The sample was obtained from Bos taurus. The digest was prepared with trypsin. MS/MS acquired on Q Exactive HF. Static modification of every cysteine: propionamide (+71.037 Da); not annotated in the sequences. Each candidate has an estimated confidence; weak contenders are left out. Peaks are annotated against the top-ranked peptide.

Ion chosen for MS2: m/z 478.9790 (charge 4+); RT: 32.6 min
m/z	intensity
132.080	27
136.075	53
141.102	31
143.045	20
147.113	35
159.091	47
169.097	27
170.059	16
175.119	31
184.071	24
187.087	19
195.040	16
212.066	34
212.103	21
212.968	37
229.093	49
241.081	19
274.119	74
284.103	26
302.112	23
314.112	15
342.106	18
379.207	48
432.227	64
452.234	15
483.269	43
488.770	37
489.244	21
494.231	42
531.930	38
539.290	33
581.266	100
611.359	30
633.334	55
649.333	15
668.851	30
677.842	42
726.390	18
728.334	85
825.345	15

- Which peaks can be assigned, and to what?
  - 136.075: imm Y
- 159.091: imm W
- 175.119: y1
- 212.103: internal PN
- 274.119: a2
- 284.103: b2-H2O
- 302.112: b2
- 432.227: y7(2+)
- 452.234: y12(3+)
- 483.269: y4
- 488.770: y8(2+)
- 539.290: y9(2+)
- 611.359: y5
- 649.333: y11(2+)
- 668.851: y12-H2O(2+)
- 677.842: y12(2+)
- 726.390: y6

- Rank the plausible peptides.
  1. DWQEGGYTIHDKPNPR	99%

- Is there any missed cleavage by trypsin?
  There are none.

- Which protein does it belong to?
  long-chain-fatty-acid--CoA ligase (ACSL4, F1MBW3), residues 503 to 518.

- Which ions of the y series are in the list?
  y1, y4, y5, y6, y7, y8, y9, y11 and y12.